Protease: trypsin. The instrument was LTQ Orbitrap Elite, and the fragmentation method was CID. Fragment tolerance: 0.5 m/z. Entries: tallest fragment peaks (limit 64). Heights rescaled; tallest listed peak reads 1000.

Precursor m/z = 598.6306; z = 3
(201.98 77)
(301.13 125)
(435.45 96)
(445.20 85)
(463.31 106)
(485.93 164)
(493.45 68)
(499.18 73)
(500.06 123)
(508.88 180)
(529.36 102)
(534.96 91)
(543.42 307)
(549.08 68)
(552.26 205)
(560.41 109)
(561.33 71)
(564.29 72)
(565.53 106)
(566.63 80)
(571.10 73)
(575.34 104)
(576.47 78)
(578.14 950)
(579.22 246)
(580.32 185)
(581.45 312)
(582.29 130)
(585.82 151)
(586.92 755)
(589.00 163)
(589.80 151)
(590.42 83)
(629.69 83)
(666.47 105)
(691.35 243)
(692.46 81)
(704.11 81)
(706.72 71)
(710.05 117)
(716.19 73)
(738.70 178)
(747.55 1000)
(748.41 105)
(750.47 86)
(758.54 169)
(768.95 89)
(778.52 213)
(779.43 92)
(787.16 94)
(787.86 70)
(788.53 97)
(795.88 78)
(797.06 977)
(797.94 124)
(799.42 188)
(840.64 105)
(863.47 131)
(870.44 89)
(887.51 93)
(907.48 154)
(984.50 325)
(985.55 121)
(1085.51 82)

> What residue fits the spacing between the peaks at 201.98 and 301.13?
Difference 99.15, in line with valine (V) (residue mass 99.07).

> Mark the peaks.
463.31 is y5; 578.14 is y6 +D; 691.35 is y7 +I; 778.52 is y8 +S; 907.48 is y9 +E; 575.34 is y11++ +IE; 704.11 is y13++ +KE; 747.55 is y14++ +S; 797.06 is y15++ +V; 840.64 is y16++ +S; 201.98 is b2 +NS; 301.13 is b3 +V; 758.54 is b7; 887.51 is b8 +E; 508.88 is b9++ +E; 552.26 is b10++ +S; 666.47 is b12++ +ID; 710.05 is b13++ +S; 795.88 is b15++ +AT; 499.18 is b5-NH3; 435.45 is b8-H2O++; 1085.51 is b10-H2O; 543.42 is b10-H2O++; 445.20 is y5-H2O or y9-H2O++; 579.22 is y6 M+1; 692.46 is y7 M+1; 779.43 is y8 M+1

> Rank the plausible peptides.
* NSVSKEIEESIDSATGK [99%]

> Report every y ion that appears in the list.
y5, y6, y7, y8, y9, y11, y13, y14, y15 and y16.

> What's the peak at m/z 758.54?
Ion: b7. m/z: 758.54. Corresponds to the first 7 residues (NSVSKEI), charge 1+.